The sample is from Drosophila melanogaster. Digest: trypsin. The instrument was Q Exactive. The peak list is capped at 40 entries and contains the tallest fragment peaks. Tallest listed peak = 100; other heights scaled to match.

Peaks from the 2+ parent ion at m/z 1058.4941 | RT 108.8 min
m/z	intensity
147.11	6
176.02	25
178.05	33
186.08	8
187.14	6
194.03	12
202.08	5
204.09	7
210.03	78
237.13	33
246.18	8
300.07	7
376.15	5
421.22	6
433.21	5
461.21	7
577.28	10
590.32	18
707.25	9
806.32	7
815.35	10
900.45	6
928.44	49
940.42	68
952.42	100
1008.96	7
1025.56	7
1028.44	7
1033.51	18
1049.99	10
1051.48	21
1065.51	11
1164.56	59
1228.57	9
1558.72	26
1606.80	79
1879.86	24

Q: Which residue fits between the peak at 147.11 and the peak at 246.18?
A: The residue mass of valine (V) is 99.07, which matches the gap of 99.07.

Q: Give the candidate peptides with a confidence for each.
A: VHPSHGC[Carbamidomethyl]LYIPYDSDEVK - 99%

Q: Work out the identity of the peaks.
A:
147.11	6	y1
176.02	25	none
178.05	33	none
186.08	8	none
187.14	6	none
194.03	12	none
202.08	5	none
204.09	7	none
210.03	78	none
237.13	33	b2
246.18	8	y2
300.07	7	none
376.15	5	internal-PYD
421.22	6	b4
433.21	5	none
461.21	7	none
577.28	10	y5
590.32	18	none
707.25	9	internal-PYDSDE
806.32	7	none
815.35	10	none
900.45	6	none
928.44	49	none
940.42	68	y16^2
952.42	100	y8
1008.96	7	y17^2
1025.56	7	none
1028.44	7	none
1033.51	18	none
1049.99	10	none
1051.48	21	b9
1065.51	11	y9
1164.56	59	b10
1228.57	9	y10
1558.72	26	y13
1606.80	79	none
1879.86	24	y16

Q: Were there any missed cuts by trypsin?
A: Count: 0.

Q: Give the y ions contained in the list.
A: y1, y2, y5, y8, y9, y10, y13, y16 and y17.

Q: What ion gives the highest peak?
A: m/z 952.42 represents y8, namely the last 8 residues (PYDSDEVK), charge 1+.